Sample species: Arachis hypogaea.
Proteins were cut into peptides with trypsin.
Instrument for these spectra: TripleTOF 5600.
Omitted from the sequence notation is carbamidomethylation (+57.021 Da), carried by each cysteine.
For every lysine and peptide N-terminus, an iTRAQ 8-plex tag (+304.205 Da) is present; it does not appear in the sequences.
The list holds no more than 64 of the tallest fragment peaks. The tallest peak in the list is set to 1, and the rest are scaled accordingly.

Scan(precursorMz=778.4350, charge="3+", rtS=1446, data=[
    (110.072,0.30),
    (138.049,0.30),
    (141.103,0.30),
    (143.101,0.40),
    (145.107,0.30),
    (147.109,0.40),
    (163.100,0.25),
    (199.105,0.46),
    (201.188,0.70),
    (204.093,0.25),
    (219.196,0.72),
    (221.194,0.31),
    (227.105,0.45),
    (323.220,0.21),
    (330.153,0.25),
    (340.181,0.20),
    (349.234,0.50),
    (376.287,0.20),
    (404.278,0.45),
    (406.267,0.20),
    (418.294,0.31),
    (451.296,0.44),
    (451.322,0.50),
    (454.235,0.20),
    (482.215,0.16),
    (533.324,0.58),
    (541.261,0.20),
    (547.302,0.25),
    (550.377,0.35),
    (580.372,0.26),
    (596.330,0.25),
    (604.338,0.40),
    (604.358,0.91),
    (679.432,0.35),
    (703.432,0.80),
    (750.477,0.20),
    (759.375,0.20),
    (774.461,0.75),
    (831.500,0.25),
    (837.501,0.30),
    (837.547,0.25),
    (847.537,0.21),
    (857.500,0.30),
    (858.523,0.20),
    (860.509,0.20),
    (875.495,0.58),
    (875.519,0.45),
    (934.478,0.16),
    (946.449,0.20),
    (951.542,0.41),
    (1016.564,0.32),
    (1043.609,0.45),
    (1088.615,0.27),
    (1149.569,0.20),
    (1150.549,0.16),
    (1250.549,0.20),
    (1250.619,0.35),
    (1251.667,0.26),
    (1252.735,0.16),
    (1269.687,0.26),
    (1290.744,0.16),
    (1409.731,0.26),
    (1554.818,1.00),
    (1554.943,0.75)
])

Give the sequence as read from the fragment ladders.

The neutral mass calculated from the precursor m/z 778.4350 and charge 3+ is 2332.283 Da.

From a start of water plus a proton (19.018), the y ions read from the C-terminal end:
y1 451.322: +432.304 = K(+304.21)
y2 550.377: +99.055 = V
y3 679.432: +129.055 = E
y4 750.477: +71.045 = A
y5 837.501: +87.024 = S
y6 951.542: +114.041 = N
Intact peptide (MH+) less the final y ion: 1381.75 = a gap (residues unknown)

From a start of one proton (1.007), the b ions read from the N-terminal end:
b1 404.278: +403.271 = V with the terminal +304.21
b2 533.324: +129.046 = E
b3 604.358: +71.034 = A
b4 703.432: +99.074 = V
b5 774.461: +71.029 = A
b6 875.519: +101.058 = T
b8 1043.609: +168.090 = a gap that fits A + P (order open)
b10 1269.687: +226.078 = a gap that fits E + P (order open)

Given the precursor mass, the b ion at 1269.687 and the y ion at 951.542 break bonds that are 113.07 apart: L/I

Reading, N- to C-terminus: VEAVAT[168.090][226.078]LNSAEVK (unresolved stretches are given as masses). L = Leu or Ile.

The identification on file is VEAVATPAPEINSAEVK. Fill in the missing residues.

The gap of 168.090 is PA, calculated 168.090.
The gap of 226.078 is PE, calculated 226.095.
Calculated mass 2332.310 Da; observed 2332.283 Da.

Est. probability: 99%
Peak identities:
a1: 376.287
b1: 404.278
y1: 451.322
b2: 533.324
internal PEINS: 541.261
y2: 550.377
b3: 604.358
y3: 679.432
b4: 703.432
y4: 750.477
b5: 774.461
y5: 837.501
b6-H2O: 857.500
b6: 875.519
y6: 951.542
b8: 1043.609
b10-H2O: 1251.667
b10: 1269.687
y9: 1290.744